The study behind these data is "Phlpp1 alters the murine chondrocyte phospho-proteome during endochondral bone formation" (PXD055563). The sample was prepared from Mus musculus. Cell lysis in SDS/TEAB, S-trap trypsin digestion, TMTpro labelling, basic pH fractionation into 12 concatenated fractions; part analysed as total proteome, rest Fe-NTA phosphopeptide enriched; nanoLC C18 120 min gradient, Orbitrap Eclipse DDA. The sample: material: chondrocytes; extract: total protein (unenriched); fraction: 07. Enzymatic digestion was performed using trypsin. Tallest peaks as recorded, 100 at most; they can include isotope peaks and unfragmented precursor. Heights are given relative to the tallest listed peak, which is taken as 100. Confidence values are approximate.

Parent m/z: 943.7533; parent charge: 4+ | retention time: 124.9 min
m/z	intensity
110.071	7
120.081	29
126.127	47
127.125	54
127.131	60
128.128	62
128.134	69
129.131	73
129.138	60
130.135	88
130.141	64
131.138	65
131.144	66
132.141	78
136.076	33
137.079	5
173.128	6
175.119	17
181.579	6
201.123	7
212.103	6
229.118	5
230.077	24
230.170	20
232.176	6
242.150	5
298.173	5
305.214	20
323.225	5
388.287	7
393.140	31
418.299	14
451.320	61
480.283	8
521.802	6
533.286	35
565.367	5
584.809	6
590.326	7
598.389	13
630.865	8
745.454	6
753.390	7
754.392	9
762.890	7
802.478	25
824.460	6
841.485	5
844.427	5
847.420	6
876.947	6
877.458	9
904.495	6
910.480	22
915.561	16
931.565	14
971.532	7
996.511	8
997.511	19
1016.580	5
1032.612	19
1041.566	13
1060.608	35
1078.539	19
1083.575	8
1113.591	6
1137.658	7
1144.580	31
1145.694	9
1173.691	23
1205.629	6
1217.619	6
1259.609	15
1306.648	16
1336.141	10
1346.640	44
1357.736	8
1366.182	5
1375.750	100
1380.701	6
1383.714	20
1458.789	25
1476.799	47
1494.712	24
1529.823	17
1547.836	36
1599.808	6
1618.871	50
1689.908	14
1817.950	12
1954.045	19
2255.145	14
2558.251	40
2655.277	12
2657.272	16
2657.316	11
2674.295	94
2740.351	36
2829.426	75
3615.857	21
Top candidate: [+304.2071]-RTGPAATTLSDTAAAESLVDSSEVTVIGFFK[+304.2071] plus a sodium ion in place of a proton (+21.982 Da), site not determined
Confidence in the match: 0.90
Could also be: none found
Protein match: Protein disulfide-isomerase (P4hb, P09103)
Fragment ions:
| m/z | ion |
|---|---|
| 120.081 | imm F |
| 126.127 | reporter ion |
| 127.125 | reporter ion |
| 127.131 | reporter ion |
| 128.128 | reporter ion |
| 128.134 | reporter ion |
| 129.131 | reporter ion |
| 129.138 | reporter ion |
| 130.135 | reporter ion |
| 130.141 | reporter ion |
| 131.138 | reporter ion |
| 131.144 | reporter ion |
| 132.141 | reporter ion |
| 173.128 | internal LS-CO |
| 201.123 | internal LS |
| 229.118 | internal EV |
| 305.214 | intact tag |
| 451.320 | y1 |
| 480.283 | b7²⁺ |
| 521.802 | b8-H2O²⁺ |
| 598.389 | y2 |
| 630.865 | b10²⁺ |
| 745.454 | y3 |
| 802.478 | y4 |
| 841.485 | b6-NH3 |
| 915.561 | y5 |
| 1032.612 | a8 |
| 1060.608 | b8 |
| 1145.694 | a9 |
| 1173.691 | b9 |
| 1357.736 | b11-H2O |
| 1375.750 | b11 |
| 1458.789 | b12-H2O |
| 1476.799 | b12 |
| 1529.823 | b13-H2O |
| 1547.836 | b13 |
| 1618.871 | b14 |
| 1689.908 | b15 |
| 1954.045 | y15 |
| 2255.145 | b20 |
| 2558.251 | b23 |
| 2657.316 | b24 |
| 2740.351 | b25-H2O |